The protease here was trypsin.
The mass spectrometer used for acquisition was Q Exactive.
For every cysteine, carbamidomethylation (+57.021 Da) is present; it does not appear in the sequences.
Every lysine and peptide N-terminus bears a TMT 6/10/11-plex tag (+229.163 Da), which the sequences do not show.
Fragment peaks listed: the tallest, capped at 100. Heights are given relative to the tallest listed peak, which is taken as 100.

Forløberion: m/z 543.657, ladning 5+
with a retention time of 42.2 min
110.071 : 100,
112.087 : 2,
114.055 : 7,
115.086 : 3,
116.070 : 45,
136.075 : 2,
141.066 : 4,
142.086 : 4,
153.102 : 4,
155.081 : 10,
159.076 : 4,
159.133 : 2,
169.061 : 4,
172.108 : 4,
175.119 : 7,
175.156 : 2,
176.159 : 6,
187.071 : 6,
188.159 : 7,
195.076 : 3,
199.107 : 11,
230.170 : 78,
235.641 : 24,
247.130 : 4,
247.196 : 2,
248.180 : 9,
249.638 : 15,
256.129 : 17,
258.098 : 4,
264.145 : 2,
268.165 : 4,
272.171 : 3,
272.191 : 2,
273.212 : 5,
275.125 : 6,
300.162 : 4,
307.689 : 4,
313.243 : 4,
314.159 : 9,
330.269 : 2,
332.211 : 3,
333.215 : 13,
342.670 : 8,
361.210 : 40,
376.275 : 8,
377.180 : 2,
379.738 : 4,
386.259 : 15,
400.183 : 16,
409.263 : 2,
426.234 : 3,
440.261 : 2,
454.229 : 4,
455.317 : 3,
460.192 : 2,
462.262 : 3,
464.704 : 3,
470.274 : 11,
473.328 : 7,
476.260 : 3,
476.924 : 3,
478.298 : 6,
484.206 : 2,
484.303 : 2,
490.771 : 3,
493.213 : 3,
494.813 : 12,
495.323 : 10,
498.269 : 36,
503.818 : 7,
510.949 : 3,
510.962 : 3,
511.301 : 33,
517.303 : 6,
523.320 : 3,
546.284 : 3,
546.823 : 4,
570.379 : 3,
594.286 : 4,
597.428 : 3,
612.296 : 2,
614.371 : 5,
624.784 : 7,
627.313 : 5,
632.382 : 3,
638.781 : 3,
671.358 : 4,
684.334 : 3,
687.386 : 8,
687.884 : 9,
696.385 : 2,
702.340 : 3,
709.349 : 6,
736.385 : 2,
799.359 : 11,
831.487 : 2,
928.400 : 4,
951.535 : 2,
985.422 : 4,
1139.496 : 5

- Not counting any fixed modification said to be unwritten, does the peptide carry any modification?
  Yes, report phosphorylation on T20.

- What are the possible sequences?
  {"MHEGDEGPGHHHKPGLGEGT(ph)P": "very strong, 99%"}

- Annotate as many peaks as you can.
  110.07 immonium H; 230.17 whole tag; 116.07 y1; 361.21 b1; 498.27 b2; 256.13 y3-98; 400.18 b5^2+; 249.64 b2^2+; 333.22 a1; 199.11 y2-98; 799.36 b5; 470.27 a2; 155.08 internal GP; 495.32 internal HK; 314.16 b3^2+; 342.67 b4^2+; 187.07 internal EG; 275.13 internal HH; 709.35 y8-98; 627.31 b3; 1139.50 b9; 985.42 b7; 454.23 internal PGLGE; 268.17 internal PGL; 928.40 b6; 159.08 internal EG-28; 169.06 internal EG-18; 247.13 internal HH-28; 684.33 b4; 493.21 b7^2+; 632.38 internal HHK; 455.32 internal KP; 638.78 b10^2+; 464.70 b6^2+; 484.21 b7-18^2+; 612.30 y7-98

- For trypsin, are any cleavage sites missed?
  No, none.

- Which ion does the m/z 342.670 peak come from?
  That peak, m/z 342.670, is b4^2+: the first 4 residues (MHEG), charge 2+.

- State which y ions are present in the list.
  y1.

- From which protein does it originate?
  Protein S100-A9 (S100A9, P06702), residues 94 to 114.